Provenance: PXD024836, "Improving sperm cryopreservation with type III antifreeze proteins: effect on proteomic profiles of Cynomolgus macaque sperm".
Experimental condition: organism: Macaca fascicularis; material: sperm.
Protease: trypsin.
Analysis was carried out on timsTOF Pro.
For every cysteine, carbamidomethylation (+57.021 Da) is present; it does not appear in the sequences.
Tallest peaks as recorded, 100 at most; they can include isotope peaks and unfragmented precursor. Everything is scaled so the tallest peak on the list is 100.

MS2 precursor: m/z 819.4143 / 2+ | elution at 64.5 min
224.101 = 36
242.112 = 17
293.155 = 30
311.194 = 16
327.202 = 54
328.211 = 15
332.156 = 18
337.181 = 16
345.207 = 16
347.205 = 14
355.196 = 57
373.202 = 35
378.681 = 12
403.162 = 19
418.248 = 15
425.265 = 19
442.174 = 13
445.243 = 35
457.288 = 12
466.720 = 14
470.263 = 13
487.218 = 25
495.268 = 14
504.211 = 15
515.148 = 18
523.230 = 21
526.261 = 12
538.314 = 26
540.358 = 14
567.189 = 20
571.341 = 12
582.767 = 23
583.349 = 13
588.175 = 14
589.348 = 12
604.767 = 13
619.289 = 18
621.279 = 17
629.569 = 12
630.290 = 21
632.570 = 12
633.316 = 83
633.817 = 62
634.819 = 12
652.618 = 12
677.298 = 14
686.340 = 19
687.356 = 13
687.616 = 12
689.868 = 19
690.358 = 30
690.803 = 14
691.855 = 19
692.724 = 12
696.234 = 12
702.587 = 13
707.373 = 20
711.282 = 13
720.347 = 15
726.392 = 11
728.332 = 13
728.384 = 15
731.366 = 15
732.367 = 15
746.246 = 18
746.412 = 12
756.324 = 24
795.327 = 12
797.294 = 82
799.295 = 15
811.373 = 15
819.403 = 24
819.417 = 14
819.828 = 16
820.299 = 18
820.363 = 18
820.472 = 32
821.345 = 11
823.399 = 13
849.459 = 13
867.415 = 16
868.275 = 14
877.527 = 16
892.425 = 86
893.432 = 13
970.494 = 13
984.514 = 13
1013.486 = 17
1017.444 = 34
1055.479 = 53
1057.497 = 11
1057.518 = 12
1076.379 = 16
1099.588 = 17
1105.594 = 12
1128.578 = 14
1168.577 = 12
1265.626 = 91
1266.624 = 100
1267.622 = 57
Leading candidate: ASTLPLYAWINTCK
Assignment confidence: 90%
Modified residues: only the fixed ones | Chemical formula: C75H116N18O21S | Intensity explained: 37% | Bond coverage: 5 of 13 | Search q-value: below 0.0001 | Measured neutral mass: 1636.814 Da | Residues whose order the peaks leave open: A1-T3, A8-K14
Fragment assignments: 892.425 is y7+; 1055.479 is y8+; 1168.577 is y9+; 1265.626 is y10+; 633.316 is y10++; 689.868 is y11++; 373.202 is b4+; 470.263 is b5+; 583.349 is b6+; 746.412 is b7+; 504.211 is y4-H2O+; 731.366 is y12-H2O++; 242.112 is b3-H2O+; 355.196 is b4-H2O+; 728.384 is b7-H2O+; 819.417 is precursor++; 445.243 is internal PLYA; 633.817 is y10++ iso1; 893.432 is y7+ iso1; 1266.624 is y10+ iso1; 1267.622 is y10+ iso2